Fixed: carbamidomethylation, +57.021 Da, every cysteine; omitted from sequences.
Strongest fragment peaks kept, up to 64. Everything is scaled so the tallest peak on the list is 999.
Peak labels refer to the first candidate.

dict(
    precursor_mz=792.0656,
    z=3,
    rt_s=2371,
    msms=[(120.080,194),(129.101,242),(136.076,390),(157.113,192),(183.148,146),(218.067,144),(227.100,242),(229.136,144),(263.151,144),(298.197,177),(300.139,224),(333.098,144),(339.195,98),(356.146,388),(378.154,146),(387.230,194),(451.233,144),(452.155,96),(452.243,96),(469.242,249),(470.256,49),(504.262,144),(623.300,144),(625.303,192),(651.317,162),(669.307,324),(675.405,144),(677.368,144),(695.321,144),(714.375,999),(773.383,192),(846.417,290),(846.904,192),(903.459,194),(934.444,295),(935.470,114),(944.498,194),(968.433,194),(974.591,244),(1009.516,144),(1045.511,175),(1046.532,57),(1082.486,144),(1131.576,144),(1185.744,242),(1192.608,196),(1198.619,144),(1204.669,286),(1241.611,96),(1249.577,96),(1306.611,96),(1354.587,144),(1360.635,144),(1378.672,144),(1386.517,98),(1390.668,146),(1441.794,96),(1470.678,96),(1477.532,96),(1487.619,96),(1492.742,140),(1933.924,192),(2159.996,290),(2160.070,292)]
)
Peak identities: 903.459 = y8 | 1045.511 = y10 +AA | 1192.608 = y11 +F | 625.303 = y12++ +G | 1378.672 = y13 +E | 846.417 = y16++ +AEL | 1933.924 = y18 +EL | 2160.070 = y20 +PE | 1360.635 = y13-H2O | 120.080 = imm F
Best match: LTPEELAELEGFAADDVVKGDR
Probability correct: 90%
Other possibilities: none close
Elemental formula: C103H164N26O38 | Monoisotopic mass: 2373.1700 Da | Precursor error: +2.1 ppm | Intensity explained: 17% | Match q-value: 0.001 | Precursor neutral mass: 2373.175 Da | Order not fixed by the main ion series: L1-T2, P3-E4, E5-L6, A7-L9, D15-R22

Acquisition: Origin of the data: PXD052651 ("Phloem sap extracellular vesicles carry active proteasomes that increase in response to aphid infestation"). The biological material was derived from Cucumis melo var. momordica. Recorded for this sample: material: phloem sap extracellular vesicles. Digestion protease: trypsin. Spectra from TripleTOF 5600.